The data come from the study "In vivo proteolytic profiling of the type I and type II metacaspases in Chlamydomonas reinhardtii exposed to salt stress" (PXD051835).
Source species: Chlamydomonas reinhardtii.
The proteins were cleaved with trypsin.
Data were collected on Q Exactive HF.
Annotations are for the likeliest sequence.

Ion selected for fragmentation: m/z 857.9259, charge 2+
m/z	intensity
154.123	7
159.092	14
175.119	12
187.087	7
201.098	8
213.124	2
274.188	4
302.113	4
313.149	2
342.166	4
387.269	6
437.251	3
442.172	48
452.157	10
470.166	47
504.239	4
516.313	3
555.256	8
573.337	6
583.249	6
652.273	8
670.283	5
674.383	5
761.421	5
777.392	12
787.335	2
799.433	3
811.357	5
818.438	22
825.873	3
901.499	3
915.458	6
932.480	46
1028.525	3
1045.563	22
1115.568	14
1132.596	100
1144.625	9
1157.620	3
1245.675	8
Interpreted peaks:
mz,ion
159.092,imm(W)
175.119,y1
274.188,y2
302.113,DW internal
387.269,y3
442.172,a4
452.157,b4-H2O
470.166,b4
516.313,y4
555.256,a5
573.337,y5
583.249,b5
652.273,b6-H2O
670.283,b6
674.383,y6
761.421,y7
818.438,y8
915.458,y9-NH3
932.480,y9
1028.525,y10-NH3
1045.563,y10
1115.568,y11-NH3
1132.596,y11
1245.675,y12
Peptide: [Gln->pyro-Glu]-QGDWISLNGSTGEIVR, probability 0.99
Formula: C74H115N21O26
Calculated monoisotopic mass: 1713.8322 Da
Error: +2.9 ppm
Bonds covered: 12 of 15
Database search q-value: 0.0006